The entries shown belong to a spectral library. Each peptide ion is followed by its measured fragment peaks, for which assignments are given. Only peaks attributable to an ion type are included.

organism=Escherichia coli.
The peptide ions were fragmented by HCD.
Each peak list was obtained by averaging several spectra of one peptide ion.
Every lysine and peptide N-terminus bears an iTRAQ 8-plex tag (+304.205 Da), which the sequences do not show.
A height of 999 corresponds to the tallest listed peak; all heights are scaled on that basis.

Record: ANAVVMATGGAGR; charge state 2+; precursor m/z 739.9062
[376.250,999] (b_1)
[1103.572,759] (y_12)
[561.330,580] (b_3)
[175.120,526] (y_1)
[819.421,518] (y_9)
[660.401,431] (b_4)
[720.352,398] (y_8)
[989.526,360] (y_11)
[918.488,339] (y_10)
[305.211,332] (cleaved tag)
[759.470,312] (b_5)
[158.094,254] (y_1-17)
[589.310,238] (y_7)
[731.393,237] (precursor-17^2)
[533.336,172] (a_3)
P(correct): 0.99

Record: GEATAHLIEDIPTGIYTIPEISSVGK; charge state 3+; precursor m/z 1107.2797
[671.354,999] (b_10^2)
[1120.656,677] (y_8)
[993.542,439] (b_16^2)
[436.234,399] (b_6^2)
[492.776,320] (b_7^2)
[508.341,282] (y_2)
[491.277,281] (b_2)
[1454.789,270] (b_11)
[1341.701,263] (b_10)
[727.895,262] (b_11^2)
[110.072,257] (immonium H)
[734.400,203] (b_5)
[549.319,165] (b_8^2)
[871.458,164] (b_6)
[369.216,156] (int IPTG)
[451.318,150] (y_1)
[227.104,146] (int PE)
[781.474,145] (y_5)
[256.131,143] (int PTG)
[613.841,108] (b_9^2)
[305.212,106] (cleaved tag)
P(correct): 0.99